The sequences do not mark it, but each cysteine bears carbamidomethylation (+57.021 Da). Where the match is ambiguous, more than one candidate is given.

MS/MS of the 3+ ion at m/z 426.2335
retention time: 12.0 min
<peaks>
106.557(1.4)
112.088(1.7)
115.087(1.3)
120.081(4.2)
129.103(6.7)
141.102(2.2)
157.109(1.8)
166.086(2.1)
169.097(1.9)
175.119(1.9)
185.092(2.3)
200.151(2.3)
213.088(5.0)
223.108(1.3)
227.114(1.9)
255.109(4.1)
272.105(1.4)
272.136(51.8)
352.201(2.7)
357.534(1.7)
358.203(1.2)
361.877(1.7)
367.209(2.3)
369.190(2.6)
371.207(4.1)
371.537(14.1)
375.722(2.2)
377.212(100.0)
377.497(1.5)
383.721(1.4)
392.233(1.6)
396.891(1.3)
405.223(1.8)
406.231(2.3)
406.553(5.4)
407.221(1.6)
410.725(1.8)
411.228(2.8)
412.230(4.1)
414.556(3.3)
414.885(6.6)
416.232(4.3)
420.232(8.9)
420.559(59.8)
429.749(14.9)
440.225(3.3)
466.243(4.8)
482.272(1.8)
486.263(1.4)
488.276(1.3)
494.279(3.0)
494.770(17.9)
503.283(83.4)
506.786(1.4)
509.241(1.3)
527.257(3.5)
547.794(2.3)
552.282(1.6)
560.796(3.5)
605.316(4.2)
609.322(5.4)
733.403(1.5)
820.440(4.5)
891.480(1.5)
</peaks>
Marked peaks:
m/z 166.086: y(1)
m/z 223.108: y(2)
m/z 466.243: y(4)
m/z 375.722: y(6)++
m/z 503.283: y(9)++
m/z 560.796: y(10)++
m/z 272.136: b(2)
m/z 369.190: b(3)
m/z 440.225: b(4)
m/z 527.257: b(5)
m/z 406.231: b(7)++
m/z 605.316: y(5)-NH3
m/z 367.209: y(6)-NH3++
m/z 820.440: y(7)-NH3
m/z 410.725: y(7)-NH3++
m/z 891.480: y(8)-NH3
m/z 494.279: y(9)-H2O++
m/z 494.770: y(9)-NH3++
m/z 552.282: y(10)-NH3++
m/z 255.109: b(2)-NH3
m/z 547.794: b(10)-NH3++
m/z 412.230: a(4)
m/z 420.232: precursor-H2O+++
m/z 420.559: precursor-NH3+++
m/z 141.102: PA-CO internal
m/z 169.097: PA internal
m/z 185.092: DP-CO internal
m/z 213.088: DP internal
m/z 112.088: R-NH3 immonium
m/z 120.081: F immonium
Peptide matches:
1) RDPASKRSRGF	99%
Mods: none | Chemical formula: C53H89N21O16 | Share of listed intensity explained: 59% | From protein: Heterogeneous nuclear ribonucleoproteins A2/B1 (HNRNPA2B1, P22626) | Residues: 54-64 | Observed mass: 1275.679 Da | Termini: one end was not made by the enzyme

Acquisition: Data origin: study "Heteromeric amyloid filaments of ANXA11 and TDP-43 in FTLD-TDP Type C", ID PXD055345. The sample was prepared from Homo sapiens. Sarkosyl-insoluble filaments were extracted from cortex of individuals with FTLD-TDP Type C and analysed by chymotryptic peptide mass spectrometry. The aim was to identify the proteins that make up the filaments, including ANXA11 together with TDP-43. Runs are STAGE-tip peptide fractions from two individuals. Experimental condition: material: prefrontal cortex, sarkosyl-insoluble filament extract; clinical group: FTLD-TDP type C; extract: sarkosyl-insoluble, chymotrypsin digest; fraction: 1. Proteolysis was carried out with chymotrypsin. The instrument in this experiment was Q Exactive Plus; ions were fragmented by HCD.